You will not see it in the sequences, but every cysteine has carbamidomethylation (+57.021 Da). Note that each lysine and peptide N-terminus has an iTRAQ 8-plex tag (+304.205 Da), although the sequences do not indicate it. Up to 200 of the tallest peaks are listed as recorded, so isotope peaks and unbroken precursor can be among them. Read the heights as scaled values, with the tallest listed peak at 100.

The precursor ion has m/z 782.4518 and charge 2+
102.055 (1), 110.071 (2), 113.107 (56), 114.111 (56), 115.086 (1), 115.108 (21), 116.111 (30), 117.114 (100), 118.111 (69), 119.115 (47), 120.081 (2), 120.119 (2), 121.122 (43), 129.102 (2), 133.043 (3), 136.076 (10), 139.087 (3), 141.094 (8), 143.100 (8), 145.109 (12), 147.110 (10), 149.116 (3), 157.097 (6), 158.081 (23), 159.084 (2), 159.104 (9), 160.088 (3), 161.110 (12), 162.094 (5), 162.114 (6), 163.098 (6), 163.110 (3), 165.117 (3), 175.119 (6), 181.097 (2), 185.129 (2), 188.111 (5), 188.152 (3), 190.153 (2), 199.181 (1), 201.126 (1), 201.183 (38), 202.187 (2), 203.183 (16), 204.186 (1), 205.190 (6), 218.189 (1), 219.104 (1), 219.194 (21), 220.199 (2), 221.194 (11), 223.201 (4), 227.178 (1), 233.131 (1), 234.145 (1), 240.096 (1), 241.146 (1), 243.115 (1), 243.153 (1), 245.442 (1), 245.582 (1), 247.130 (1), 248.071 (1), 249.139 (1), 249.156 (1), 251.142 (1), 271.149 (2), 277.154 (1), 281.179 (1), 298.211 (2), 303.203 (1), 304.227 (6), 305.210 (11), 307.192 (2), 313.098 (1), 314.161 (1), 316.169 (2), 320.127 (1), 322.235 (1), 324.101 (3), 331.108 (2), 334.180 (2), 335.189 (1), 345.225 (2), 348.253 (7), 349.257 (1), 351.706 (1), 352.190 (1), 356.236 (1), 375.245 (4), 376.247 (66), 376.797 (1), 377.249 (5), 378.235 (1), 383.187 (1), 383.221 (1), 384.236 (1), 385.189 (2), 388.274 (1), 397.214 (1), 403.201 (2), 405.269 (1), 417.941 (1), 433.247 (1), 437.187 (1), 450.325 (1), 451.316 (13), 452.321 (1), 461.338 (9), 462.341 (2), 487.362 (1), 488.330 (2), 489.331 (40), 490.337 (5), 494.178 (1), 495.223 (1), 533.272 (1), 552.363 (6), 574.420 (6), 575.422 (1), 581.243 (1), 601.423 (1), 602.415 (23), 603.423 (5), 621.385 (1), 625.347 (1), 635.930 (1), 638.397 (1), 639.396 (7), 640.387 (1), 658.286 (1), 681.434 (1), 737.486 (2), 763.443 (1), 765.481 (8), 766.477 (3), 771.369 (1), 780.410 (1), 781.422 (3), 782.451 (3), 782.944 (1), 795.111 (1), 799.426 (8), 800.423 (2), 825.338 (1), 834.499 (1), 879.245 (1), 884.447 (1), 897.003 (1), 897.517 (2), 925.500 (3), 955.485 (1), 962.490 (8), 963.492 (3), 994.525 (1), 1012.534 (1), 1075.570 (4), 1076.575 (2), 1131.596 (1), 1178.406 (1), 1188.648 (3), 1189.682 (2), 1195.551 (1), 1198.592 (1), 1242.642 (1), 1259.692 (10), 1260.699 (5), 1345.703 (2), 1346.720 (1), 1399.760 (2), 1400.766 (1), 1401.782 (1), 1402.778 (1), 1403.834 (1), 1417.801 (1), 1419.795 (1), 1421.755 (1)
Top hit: ALLYCSTK
Conf.: near certain, 99%
Other candidates: nothing close
PTMs: only the fixed ones; Monoisotopic mass: 1562.8952 Da; Mass error: -3.9 ppm; Cleavages seen: 7 of 7; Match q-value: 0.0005; Taxon: Phaeodactylum tricornutum
Marked peaks:
- reporter, 117.11
- reporter, 118.11
- b1, 376.25
- reporter, 114.11
- reporter, 113.11
- reporter, 119.12
- reporter, 121.12
- b2, 489.33
- reporter, 116.11
- b3, 602.42
- reporter, 115.11
- y1, 451.32
- cleaved tag, 305.21
- immonium Y, 136.08
- a2, 461.34
- y5, 962.49
- b4, 765.48
- y4, 799.43
- y3, 639.40
- a1, 348.25
- a3, 574.42
- y2, 552.36
- b2 M+1, 490.34
- b1 M+1, 377.25
- b3 M+1, 603.42
- y6, 1075.57
- precursor 2+, 782.45
- y5 M+1, 963.49
- immonium C(cam), 133.04
- b5, 925.50
- y7, 1188.65
- a4, 737.49
- y4 M+1, 800.42
- reporter, 120.12
- a2 M+1, 462.34
- y6 M+1, 1076.58
- a5, 897.52
- b6-H2O, 994.53
- a3 M+1, 575.42
- b6, 1012.53
- y1 M+1, 452.32
- y3-H2O, 621.39
- a1 M+1, 349.26

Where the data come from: The analysed material came from Phaeodactylum tricornutum. The digesting enzyme was trypsin. The mass spectrometer was LTQ Orbitrap Velos.